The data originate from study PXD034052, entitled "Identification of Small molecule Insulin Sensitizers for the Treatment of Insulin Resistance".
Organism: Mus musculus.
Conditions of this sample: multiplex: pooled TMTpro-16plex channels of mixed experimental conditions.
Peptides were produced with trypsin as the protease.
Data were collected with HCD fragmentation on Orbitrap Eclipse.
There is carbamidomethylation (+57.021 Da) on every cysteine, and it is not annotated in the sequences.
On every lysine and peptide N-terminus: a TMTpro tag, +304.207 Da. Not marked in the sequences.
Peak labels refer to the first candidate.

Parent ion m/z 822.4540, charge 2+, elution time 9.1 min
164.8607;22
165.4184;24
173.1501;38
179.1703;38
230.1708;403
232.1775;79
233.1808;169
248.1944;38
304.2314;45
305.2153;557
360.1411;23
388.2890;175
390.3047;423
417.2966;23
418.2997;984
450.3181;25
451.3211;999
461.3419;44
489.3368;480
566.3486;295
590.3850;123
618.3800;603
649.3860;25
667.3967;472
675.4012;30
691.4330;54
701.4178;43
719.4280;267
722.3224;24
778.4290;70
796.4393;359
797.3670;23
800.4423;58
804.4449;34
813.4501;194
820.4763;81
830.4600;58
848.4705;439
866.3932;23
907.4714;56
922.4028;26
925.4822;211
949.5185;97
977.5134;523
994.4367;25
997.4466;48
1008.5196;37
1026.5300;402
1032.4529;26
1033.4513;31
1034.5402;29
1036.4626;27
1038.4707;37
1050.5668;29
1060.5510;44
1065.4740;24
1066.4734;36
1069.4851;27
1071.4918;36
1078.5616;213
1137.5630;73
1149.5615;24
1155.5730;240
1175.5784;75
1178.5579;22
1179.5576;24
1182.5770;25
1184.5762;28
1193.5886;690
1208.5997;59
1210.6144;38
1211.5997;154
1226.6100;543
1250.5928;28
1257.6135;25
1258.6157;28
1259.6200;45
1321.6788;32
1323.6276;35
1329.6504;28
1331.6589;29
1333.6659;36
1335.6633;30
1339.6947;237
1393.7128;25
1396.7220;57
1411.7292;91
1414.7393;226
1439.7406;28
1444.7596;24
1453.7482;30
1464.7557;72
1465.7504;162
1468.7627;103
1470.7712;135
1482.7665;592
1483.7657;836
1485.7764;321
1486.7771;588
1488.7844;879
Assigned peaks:
451.3211 → y1
418.2997 → b1
1193.5886 → b8
618.3800 → b3
305.2153 → tag ion
1226.6100 → y8
977.5134 → b6
489.3368 → b2
667.3967 → y3
848.4705 → b5
390.3047 → a1
1026.5300 → y6
796.4393 → y4
566.3486 → y2
719.4280 → b4
1155.5730 → y7
1078.5616 → b7
925.4822 → y5
813.4501 → precursor-H2O 2+
590.3850 → a3
949.5185 → a6
820.4763 → a5
1175.5784 → b8-H2O
1137.5630 → y7-H2O
778.4290 → y4-H2O
1208.5997 → y8-H2O
830.4600 → b5-H2O
907.4714 → y5-H2O
691.4330 → a4
461.3419 → a2
1060.5510 → b7-H2O
701.4178 → b4-H2O
1008.5196 → y6-H2O
1050.5668 → a7
649.3860 → y3-H2O
360.1411 → internal-ETE
Top hit: LAETEETDK - very high, 99%
Chemical formula: C58[13C]14H120N12[15N]4O26
Calculated monoisotopic mass: 1642.8911 Da
Precursor mass error: +1.4 ppm
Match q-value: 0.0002
From protein: Transferrin receptor protein 1 (Tfrc, Q62351)
Residues: 101-109
Species: Mus musculus
Neutral mass: 1642.893 Da
Order taken from the database: none